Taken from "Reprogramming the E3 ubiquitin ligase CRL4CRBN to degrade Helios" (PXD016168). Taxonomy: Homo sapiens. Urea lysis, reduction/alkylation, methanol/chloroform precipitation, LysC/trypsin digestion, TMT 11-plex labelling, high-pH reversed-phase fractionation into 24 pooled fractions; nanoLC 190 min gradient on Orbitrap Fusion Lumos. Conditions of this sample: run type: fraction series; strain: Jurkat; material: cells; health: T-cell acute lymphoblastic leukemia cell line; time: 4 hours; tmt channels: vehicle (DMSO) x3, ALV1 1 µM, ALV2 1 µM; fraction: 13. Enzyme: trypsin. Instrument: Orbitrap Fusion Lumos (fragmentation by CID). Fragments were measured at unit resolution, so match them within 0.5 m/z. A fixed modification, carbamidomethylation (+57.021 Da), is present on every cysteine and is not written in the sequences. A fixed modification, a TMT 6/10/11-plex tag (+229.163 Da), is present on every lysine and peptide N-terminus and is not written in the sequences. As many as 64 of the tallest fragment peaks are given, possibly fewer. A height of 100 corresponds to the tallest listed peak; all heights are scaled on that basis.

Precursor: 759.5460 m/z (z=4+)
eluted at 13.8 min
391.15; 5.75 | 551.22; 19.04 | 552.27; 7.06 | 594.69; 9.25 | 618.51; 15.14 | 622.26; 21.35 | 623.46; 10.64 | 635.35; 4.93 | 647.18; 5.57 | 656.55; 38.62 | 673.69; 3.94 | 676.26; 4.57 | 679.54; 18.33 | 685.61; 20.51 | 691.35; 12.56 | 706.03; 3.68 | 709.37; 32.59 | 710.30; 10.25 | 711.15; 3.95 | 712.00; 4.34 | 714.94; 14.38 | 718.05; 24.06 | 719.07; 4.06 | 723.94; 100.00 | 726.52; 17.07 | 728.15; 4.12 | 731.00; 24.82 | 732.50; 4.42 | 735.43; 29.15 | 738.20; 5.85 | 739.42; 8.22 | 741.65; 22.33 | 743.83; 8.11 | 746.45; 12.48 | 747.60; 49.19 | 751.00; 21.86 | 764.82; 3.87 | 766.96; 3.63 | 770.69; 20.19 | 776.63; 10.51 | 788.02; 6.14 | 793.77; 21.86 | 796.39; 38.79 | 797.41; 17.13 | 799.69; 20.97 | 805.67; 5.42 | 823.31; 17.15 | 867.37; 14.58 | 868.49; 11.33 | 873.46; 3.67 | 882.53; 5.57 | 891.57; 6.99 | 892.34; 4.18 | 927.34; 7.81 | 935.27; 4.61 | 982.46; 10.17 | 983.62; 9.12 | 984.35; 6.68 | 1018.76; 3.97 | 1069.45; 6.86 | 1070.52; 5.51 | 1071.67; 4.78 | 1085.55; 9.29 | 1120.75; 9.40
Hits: {"RYESYGM[Oxidation]HS[Phospho]DDDANSDASSACSER": "40%", "RYESYGM[Oxidation]HSDDDANS[Phospho]DASSACSER": "30%"}
Precursor neutral mass: 3034.155 Da
Fragment assignments (best match):
391.15,y3
551.22,y4
552.27,y4 M+1
622.26,y5
623.46,y5 M+1
656.55,b14 3+
685.61,y13 2+ or b15 3+
691.35,y6-H2O or b16-H3PO4 3+
709.37,y6
710.30,y6 M+1
723.94,b16 3+
735.43,prec-H3PO4 4+
747.60,b17 3+
776.63,b18 3+ or b10 2+
796.39,y7
797.41,y7 M+1
867.37,y8
891.57,b12 2+
982.46,y9
1069.45,y10
1070.52,y10 M+1
1120.75,b17 2+